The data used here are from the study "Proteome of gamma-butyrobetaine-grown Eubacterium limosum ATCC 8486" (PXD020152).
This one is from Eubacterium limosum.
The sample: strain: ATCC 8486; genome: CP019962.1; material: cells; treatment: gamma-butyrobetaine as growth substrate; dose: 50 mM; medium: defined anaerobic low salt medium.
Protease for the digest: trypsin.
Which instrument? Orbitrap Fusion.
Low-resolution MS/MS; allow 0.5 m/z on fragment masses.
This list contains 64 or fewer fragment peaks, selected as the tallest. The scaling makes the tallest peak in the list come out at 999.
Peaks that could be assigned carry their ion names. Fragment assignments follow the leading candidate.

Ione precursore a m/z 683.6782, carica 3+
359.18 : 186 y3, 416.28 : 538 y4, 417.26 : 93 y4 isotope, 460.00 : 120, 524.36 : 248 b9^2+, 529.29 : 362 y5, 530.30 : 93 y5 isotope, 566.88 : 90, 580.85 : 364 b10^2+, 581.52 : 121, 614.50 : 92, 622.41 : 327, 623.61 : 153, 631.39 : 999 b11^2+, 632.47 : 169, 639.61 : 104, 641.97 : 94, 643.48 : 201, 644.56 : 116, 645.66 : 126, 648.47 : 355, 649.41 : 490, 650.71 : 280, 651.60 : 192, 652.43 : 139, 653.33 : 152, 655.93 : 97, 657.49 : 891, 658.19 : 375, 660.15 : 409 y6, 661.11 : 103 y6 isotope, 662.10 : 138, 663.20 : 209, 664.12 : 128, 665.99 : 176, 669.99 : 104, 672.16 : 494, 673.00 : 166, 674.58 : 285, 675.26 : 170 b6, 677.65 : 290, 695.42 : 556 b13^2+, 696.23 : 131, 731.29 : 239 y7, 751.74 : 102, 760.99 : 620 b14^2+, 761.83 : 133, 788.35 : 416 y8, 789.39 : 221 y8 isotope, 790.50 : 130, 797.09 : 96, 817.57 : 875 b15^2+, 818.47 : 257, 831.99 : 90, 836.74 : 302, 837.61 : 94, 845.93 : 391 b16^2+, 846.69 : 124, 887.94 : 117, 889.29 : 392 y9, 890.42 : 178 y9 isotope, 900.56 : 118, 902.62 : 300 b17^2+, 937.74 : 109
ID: DHTAHLQDELTGAMIGLAR, probability 0.99
Modified residues: none | Theoretical neutral mass: 2048.0109 Da | Precursor error: +0.9 ppm | Matched intensity: 48% | Bond coverage: 10 of 18 | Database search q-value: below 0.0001 | Protein: Hydroxylamine reductase (hcp, A0A6N3GR39) | Position in protein: 28-46 | Protein's organism: Eubacterium limosum | Precursor neutral mass: 2048.013 Da | Residues the ladder does not order: D1-L6, Q7-E9, A18-R19